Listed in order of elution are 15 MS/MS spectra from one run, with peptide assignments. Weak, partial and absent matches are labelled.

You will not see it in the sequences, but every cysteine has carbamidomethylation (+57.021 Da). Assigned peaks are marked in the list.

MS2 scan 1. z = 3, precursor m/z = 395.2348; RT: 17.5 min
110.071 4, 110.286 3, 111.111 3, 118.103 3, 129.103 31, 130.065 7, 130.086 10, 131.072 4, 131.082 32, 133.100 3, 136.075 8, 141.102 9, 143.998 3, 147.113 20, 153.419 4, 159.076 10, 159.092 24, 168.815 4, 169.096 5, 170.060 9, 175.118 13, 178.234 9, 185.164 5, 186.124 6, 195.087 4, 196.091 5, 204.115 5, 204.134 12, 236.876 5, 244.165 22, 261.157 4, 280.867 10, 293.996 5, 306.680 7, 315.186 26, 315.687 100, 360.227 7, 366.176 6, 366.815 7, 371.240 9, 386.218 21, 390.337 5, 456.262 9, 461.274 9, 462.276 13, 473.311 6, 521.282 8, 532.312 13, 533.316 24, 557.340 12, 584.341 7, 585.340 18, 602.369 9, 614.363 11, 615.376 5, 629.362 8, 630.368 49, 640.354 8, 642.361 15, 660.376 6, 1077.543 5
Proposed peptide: unassigned
Neutral mass: 1182.683 Da

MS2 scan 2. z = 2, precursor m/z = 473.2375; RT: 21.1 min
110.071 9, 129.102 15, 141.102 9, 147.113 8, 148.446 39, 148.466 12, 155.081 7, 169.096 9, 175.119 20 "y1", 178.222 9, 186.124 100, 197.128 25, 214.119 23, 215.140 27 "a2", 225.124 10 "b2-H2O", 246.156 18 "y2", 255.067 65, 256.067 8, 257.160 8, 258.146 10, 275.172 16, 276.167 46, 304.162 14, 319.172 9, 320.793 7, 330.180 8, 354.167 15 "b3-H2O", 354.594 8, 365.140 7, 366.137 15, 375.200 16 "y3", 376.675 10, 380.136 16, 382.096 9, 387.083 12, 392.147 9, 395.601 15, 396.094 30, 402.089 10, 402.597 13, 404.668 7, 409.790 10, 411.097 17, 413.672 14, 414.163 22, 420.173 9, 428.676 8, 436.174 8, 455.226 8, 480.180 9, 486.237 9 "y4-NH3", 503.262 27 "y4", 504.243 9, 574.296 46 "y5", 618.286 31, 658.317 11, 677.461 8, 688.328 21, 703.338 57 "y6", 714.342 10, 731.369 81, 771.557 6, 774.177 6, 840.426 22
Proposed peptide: ELEAQEAR
Reliability: confident, 98%
Mods: none | Monoisotopic mass: 944.4563 Da | Backbone bonds with an ion: 6 of 7 | Neutral mass: 944.460 Da | Residues the ladder does not order: E1-L2

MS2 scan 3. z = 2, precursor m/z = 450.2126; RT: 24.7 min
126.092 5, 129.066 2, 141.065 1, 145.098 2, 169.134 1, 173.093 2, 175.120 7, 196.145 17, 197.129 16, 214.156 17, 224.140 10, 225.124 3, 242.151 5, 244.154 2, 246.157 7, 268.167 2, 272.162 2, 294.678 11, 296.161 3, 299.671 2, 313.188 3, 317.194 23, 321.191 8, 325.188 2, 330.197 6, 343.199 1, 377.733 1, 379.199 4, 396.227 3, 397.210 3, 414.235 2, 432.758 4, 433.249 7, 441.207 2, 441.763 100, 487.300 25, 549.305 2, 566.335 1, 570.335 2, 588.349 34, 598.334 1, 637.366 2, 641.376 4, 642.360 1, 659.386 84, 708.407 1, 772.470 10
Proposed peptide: unidentified
Neutral mass: 898.411 Da

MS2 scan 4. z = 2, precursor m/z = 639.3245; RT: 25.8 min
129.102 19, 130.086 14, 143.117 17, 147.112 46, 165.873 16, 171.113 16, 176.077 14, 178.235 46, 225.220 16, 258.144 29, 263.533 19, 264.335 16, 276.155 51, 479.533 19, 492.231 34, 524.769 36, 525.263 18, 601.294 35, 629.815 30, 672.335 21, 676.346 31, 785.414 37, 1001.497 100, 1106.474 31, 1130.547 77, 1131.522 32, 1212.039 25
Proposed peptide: unassigned
Neutral mass: 1276.634 Da

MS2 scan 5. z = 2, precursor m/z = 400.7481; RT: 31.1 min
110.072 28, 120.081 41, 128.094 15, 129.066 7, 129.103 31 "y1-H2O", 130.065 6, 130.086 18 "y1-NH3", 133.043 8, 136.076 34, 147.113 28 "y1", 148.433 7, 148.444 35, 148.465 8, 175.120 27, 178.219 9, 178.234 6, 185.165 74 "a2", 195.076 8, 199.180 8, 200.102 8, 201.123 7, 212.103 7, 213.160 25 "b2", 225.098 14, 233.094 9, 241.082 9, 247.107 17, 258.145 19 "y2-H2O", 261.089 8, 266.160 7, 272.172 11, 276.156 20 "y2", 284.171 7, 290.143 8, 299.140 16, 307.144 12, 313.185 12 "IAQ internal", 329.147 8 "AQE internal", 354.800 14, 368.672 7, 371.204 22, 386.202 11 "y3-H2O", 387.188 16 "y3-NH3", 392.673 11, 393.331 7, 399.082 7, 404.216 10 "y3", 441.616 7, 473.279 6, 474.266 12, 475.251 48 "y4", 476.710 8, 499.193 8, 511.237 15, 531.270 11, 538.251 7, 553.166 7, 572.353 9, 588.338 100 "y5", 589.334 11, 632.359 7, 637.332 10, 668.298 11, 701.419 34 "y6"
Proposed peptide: VLIAQEK
Reliability: confident, 98%
Mods: none | Monoisotopic mass: 799.4804 Da | Backbone bonds with an ion: 6 of 6 | Neutral mass: 799.482 Da | Residues the ladder does not order: none

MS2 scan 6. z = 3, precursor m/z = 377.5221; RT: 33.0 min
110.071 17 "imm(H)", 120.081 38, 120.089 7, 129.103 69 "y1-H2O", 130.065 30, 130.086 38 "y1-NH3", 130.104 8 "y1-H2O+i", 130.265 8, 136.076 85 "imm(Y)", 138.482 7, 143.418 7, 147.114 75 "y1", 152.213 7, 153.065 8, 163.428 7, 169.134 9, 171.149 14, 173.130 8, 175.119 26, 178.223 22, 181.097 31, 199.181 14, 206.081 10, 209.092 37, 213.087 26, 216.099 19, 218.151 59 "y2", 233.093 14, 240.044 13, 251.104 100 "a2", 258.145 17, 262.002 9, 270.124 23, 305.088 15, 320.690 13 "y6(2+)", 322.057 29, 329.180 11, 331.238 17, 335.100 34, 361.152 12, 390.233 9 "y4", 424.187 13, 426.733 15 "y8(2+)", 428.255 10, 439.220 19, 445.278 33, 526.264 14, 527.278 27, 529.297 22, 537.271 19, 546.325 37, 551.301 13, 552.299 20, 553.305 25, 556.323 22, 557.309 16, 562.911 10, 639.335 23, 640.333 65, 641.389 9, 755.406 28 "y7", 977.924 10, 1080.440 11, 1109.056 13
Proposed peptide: DYPDIHTAAK
Reliability: probable, 90%
Mods: none | Monoisotopic mass: 1129.5404 Da | Backbone bonds with an ion: 6 of 9 | Neutral mass: 1129.544 Da | Residues the ladder does not order: D1-Y2, I5-H6, T7-A8

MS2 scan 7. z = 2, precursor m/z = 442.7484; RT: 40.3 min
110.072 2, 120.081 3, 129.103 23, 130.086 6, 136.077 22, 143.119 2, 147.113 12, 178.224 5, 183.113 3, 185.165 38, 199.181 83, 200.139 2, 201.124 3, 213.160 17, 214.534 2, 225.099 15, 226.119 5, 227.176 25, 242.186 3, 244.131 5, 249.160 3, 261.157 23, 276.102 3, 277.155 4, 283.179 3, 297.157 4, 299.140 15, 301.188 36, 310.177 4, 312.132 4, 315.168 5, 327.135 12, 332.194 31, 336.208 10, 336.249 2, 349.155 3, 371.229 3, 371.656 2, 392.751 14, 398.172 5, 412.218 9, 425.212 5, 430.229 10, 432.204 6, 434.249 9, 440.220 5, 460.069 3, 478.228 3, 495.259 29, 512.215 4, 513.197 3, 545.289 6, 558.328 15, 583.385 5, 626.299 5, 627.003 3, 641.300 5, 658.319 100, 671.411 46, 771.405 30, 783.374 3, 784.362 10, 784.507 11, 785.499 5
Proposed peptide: none found
Neutral mass: 883.482 Da

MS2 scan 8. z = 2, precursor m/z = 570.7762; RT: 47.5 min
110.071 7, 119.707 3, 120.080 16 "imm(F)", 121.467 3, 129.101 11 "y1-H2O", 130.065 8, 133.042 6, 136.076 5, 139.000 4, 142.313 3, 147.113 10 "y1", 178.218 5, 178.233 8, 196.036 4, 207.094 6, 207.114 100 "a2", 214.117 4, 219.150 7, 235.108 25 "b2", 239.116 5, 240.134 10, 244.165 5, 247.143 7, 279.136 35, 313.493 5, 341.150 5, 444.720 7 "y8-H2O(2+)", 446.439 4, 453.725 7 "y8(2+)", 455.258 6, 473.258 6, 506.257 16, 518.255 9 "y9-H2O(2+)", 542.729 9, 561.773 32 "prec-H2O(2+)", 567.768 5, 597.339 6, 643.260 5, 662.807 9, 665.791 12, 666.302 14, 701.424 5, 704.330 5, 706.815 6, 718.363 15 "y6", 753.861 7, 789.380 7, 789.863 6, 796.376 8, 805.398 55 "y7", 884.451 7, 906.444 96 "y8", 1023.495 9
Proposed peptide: SFTSEDDLVK
Reliability: possible, 60%
Neutral mass: 1139.538 Da

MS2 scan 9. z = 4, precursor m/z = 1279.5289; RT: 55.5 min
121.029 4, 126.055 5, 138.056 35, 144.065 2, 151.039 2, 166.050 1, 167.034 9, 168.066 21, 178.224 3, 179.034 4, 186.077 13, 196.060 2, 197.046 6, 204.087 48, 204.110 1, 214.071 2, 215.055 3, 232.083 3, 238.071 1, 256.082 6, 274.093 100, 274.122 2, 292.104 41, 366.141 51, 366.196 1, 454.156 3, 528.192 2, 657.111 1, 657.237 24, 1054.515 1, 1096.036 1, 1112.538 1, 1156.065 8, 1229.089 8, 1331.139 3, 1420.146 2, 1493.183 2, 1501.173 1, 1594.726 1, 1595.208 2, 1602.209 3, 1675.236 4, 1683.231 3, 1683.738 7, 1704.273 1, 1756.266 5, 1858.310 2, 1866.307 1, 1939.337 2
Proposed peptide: no confident match
Neutral mass: 5114.086 Da

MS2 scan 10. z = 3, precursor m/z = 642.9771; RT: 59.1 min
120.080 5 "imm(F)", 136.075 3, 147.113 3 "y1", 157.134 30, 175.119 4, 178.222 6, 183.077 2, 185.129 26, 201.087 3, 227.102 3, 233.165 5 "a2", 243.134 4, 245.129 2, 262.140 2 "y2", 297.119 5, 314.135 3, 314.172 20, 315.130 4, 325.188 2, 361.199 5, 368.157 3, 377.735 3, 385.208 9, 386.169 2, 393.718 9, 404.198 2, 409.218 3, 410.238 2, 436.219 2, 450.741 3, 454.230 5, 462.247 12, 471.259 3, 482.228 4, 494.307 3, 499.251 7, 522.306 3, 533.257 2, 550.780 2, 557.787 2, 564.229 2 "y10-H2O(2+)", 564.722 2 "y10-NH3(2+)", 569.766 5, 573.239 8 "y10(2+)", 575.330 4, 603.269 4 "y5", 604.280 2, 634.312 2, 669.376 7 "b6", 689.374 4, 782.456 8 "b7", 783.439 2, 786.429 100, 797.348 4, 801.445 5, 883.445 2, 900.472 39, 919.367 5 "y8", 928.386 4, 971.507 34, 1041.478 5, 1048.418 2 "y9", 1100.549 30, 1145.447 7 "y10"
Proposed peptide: FISAHLIPESDNPEDDK
Reliability: likely, 80%
Neutral mass: 1925.909 Da

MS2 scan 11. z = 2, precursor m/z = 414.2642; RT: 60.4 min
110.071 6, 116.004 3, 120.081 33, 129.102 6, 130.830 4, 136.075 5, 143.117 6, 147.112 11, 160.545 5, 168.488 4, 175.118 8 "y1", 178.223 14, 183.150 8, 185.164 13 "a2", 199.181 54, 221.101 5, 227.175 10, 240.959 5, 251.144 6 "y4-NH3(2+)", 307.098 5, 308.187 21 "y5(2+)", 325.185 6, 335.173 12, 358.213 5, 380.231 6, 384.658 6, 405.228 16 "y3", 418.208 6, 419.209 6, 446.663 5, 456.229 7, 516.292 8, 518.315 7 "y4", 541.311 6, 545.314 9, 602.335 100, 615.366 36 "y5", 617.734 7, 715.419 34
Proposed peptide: VLPIMVR
Reliability: likely, 80%
Neutral mass: 826.514 Da

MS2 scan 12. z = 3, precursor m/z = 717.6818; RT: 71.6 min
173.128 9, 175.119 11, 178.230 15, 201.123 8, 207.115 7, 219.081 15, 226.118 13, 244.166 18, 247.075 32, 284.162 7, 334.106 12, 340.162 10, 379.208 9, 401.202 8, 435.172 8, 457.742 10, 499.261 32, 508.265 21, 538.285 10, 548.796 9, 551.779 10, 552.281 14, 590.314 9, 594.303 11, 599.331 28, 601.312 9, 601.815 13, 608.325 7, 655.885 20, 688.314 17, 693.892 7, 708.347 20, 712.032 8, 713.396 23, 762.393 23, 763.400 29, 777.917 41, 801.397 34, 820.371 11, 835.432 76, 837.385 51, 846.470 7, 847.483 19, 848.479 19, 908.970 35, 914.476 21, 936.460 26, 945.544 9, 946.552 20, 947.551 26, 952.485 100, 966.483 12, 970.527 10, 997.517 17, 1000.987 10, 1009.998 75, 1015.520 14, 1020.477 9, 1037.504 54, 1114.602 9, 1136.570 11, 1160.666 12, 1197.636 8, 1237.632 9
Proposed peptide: unknown
Neutral mass: 2150.024 Da
Some peaks fit a peptide that may have been co-isolated: M[+15.9949]RPATDILTVTVENSQGFR, 3+, precursor 717.70. Ions: 175.119 -> y1, 379.208 -> y3, 594.303 -> y5, 708.347 -> y6, 801.397 -> b7, 837.385 -> y7, 914.476 -> b8, 1015.520 -> b9, 1037.504 -> y9, 1136.570 -> y10

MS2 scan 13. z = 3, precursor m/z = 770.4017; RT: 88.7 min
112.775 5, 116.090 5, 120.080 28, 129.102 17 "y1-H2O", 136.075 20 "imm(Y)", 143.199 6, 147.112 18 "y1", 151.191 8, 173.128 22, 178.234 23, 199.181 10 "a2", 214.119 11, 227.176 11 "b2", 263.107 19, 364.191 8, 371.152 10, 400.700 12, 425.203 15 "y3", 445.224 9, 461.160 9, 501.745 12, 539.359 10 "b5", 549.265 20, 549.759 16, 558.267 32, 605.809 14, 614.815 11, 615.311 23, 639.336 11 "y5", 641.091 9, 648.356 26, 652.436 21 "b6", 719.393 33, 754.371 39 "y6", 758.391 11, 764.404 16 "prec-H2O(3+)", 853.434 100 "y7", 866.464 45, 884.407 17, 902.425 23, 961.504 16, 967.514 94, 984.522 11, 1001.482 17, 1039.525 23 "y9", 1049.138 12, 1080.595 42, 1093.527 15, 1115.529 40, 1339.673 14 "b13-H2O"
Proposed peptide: LLAQLLGTSEEDSVVDTIYDK
Reliability: probable, 90%
Mods: none | Monoisotopic mass: 2308.1686 Da | Backbone bonds with an ion: 9 of 20 | Neutral mass: 2308.183 Da | Residues the ladder does not order: A3-L5, G7-D12, S13-V14, T17-I18, Y19-D20
Probable second peptide in the scan: ETEKSPTEVNLLTFASTLEAK, 3+, precursor 770.07. Ions: 648.356 -> y6, 719.393 -> y7, 866.464 -> y8, 967.514 -> y9, 1001.482 -> b9, 1080.595 -> y10, 1115.529 -> b10

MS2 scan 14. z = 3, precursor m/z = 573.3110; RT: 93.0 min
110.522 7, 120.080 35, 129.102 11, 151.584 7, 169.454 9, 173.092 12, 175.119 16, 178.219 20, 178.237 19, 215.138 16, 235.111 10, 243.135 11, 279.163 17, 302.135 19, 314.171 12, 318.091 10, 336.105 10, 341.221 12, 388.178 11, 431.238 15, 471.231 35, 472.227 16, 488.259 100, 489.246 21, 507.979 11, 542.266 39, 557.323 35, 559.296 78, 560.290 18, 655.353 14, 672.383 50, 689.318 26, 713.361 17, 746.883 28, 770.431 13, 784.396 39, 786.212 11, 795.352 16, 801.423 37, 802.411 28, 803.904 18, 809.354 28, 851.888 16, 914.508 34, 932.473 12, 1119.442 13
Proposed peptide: unknown
Neutral mass: 1716.911 Da

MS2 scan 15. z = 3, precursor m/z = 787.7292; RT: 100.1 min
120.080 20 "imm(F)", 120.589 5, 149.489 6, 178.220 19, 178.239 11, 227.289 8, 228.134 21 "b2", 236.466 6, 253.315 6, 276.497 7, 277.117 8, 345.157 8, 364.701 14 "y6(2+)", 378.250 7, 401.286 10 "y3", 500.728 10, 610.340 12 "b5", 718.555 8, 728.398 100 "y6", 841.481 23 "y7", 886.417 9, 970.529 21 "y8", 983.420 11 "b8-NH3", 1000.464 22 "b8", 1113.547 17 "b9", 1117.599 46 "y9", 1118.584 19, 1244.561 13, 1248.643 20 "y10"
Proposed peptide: INPVWNEM[+15.9949]IMFELPDDLLR
Reliability: confident, 99%
Mods: oxidation on M8 | Monoisotopic mass: 2360.1545 Da | Backbone bonds with an ion: 9 of 18 | Neutral mass: 2360.166 Da | Residues the ladder does not order: I1-N2, P3-W5, N6-M8, P14-D16, L17-R19

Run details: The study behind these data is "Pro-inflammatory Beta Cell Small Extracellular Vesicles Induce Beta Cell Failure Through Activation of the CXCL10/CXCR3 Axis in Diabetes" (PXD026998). Organism of origin: Mus musculus. Recorded for this sample: strain: MIN6; material: small extracellular vesicles from beta cells. Proteins were cut into peptides with trypsin. The instrument in this experiment was Orbitrap Fusion Lumos; ions were fragmented by HCD.